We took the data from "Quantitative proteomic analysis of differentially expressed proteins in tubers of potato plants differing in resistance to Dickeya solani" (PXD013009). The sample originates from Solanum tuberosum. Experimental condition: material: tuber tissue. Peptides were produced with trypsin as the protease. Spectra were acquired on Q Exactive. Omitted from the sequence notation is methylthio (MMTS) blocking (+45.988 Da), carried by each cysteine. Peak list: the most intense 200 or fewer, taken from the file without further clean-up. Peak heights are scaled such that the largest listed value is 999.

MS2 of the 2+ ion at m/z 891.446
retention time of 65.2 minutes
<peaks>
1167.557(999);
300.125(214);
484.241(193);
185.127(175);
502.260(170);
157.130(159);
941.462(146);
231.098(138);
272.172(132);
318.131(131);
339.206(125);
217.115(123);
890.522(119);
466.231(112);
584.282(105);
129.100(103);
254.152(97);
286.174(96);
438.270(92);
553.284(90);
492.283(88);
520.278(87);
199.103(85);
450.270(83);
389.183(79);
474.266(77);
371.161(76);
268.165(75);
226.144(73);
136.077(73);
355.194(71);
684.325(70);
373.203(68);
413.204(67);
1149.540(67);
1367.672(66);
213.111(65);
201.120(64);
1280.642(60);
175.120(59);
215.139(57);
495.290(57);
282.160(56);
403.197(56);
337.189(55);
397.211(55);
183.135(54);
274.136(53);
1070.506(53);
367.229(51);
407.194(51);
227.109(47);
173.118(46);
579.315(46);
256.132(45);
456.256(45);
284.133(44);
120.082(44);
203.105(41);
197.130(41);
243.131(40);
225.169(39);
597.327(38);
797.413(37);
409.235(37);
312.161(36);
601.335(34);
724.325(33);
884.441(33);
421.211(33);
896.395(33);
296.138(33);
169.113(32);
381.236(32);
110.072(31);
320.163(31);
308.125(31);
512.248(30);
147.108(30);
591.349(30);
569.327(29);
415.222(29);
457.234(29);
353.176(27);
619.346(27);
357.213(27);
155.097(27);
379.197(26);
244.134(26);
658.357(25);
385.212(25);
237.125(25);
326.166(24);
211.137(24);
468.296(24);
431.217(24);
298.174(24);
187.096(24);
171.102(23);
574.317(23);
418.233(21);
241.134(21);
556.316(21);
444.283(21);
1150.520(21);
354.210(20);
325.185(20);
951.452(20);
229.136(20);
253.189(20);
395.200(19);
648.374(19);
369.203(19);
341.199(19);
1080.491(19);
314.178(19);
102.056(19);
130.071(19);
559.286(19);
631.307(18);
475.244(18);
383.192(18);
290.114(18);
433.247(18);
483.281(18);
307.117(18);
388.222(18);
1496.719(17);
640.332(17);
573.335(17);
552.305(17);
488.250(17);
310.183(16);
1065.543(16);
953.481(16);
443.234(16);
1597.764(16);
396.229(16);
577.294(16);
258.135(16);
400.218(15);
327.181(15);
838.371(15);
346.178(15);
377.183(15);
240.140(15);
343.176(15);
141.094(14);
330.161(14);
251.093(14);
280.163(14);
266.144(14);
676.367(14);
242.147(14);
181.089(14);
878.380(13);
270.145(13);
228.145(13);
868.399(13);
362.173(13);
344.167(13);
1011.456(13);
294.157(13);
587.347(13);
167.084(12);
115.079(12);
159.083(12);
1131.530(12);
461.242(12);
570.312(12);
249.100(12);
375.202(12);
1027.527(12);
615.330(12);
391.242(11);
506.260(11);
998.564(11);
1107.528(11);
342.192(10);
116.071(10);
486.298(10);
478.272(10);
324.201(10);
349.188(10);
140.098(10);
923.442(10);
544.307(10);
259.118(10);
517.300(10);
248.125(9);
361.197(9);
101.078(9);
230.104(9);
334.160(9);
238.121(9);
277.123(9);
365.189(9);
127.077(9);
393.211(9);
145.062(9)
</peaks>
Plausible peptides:
1. AITESLPEGSLMGSHPR (99%)
Modifications: none
Theoretical neutral mass: 1780.8778 Da
From protein: NADP-dependent oxidoreductase domain-containing protein (KY290_008992, A0ABQ7WA00)
Protein positions: 227-243
Peak identities:
102.056: imm E
110.072: imm H
175.120: y1
185.127: b2
268.165: b3-H2O
272.172: y2
280.163: int(SLP-H2O)
286.174: b3
298.174: int(SLP)
318.131: int(TES)
389.183: int(GSLM)
397.211: b4-H2O
409.235: y3
415.222: b4
431.217: int(ITES)
484.241: b5-H2O
553.284: y5
584.282: y11++
597.327: b6-H2O
615.330: b6
684.325: y6
797.413: y7
884.441: y8
923.442: y9-H2O
941.462: y9
1070.506: y10
1149.540: y11-H2O
1150.520: y11-NH3
1167.557: y11
1280.642: y12
1367.672: y13
1496.719: y14
1597.764: y15